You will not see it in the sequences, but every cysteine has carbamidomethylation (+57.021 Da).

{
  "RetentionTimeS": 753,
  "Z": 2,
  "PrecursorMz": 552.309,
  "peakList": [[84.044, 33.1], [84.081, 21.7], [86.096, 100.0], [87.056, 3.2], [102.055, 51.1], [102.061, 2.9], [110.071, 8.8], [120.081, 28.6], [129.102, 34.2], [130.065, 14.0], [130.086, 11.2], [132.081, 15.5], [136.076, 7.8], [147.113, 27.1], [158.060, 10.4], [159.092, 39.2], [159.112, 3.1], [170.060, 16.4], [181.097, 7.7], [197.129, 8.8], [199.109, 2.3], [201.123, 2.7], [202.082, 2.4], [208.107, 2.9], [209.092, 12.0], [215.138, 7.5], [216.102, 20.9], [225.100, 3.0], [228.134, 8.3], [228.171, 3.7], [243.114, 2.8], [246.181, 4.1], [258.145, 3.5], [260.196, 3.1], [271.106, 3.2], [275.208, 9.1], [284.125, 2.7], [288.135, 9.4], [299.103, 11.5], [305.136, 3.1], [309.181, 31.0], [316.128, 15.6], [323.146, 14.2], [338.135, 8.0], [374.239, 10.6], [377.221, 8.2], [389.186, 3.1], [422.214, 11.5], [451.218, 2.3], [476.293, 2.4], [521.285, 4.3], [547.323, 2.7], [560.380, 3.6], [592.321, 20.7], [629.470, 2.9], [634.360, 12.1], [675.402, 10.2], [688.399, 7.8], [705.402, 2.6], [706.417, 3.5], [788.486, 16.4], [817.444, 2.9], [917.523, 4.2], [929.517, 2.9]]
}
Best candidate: WEIDSVVKK
P(correct): 99%
Monoisotopic mass: 1102.6023 Da
Matched intensity: 50%
Cleavages seen: 6 of 8
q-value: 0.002
Taxon: Helicobacter pylori
Observed mass: 1102.603 Da
Peak labels: y1+ (147.113), y2+ (275.208), y5+ (560.380), y6+ (675.402), y7+ (788.486), y8+ (917.523), b2+ (316.128), y1-H2O+ (129.102), y1-NH3+ (130.086), a2+ (288.135), imm. E-H2O (84.044), imm. K-NH3 (84.081), imm. L/I (86.096), imm. E (102.055), imm. W (159.092)
Probable second peptide in the scan: NAHVVALEESNINLK (3+), giving y2+ (260.196), b3+ (323.146), y3+ (374.239), b4+ (422.214), b5+ (521.285), b6+ (592.321), y6+ (688.399), b7+ (705.402), y7+ (817.444)

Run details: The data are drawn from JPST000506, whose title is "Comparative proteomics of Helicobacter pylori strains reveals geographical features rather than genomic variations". The sample: organism: Helicobacter pylori. For digestion, trypsin was used.